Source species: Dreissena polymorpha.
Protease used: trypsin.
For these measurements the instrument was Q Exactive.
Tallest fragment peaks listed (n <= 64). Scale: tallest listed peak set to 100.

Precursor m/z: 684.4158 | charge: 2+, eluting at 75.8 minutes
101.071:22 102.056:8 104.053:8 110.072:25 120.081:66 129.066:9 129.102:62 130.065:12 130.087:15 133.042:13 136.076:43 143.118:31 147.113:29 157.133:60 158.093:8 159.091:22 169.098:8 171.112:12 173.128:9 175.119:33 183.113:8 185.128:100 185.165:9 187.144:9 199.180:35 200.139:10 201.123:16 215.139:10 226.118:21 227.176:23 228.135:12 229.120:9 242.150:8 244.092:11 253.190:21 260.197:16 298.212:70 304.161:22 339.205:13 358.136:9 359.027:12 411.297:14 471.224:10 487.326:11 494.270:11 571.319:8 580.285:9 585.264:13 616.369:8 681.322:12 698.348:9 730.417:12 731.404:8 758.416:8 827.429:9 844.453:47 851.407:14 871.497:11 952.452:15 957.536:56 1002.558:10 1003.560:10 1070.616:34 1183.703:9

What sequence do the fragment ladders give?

Precursor at m/z 684.4158 and 2+, hence neutral mass 1366.817 Da.

y series, C-terminal end first, starting from the mass of water plus a proton (19.018):
y1 147.113: +128.095 = K
y2 260.197: +113.084 = L/I
y4 487.326: +227.129 = a gap that may be A + R, or L/I + N, or Q + V (this step gives no order)
y5 616.369: +129.043 = E
y7 844.453: +228.084 = a gap that may be M + P, or N + N (this step gives no order)
y8 957.536: +113.083 = L/I
y9 1070.616: +113.080 = L/I
y10 1183.703: +113.087 = L/I
From the final y ion to the full peptide (MH+): 184.12 = a gap that may be A + L/I (this step gives no order)

The b ions, taken from the N-terminus, build up from a proton (1.007):
b2 185.128: +184.121 = a gap that may be A + L/I (this step gives no order)
b3 298.212: +113.084 = L/I
b4 411.297: +113.085 = L/I

So far the sequence reads [gap 184.121]LLL[gap 228.084]E[gap 227.129]LK, with masses in place of the unread parts. L is written for L/I.

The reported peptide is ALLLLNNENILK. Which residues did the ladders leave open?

- AL: calculated 184.121, observed 184.121
- NN: calculated 228.086, observed 228.084
- NI: calculated 227.127, observed 227.129
Calculated mass 1366.818 Da; observed 1366.817 Da.

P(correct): 0.99
Annotation: 102.056 is immonium E | 129.102 is y1-H2O | 130.087 is y1-NH3 | 147.113 is y1 | 157.133 is a2 | 185.128 is b2 | 260.197 is y2 | 298.212 is b3 | 358.136 is internal-NNE | 411.297 is b4 | 487.326 is y4 | 616.369 is y5 | 827.429 is y7-NH3 | 844.453 is y7 | 957.536 is y8 | 1070.616 is y9 | 1183.703 is y10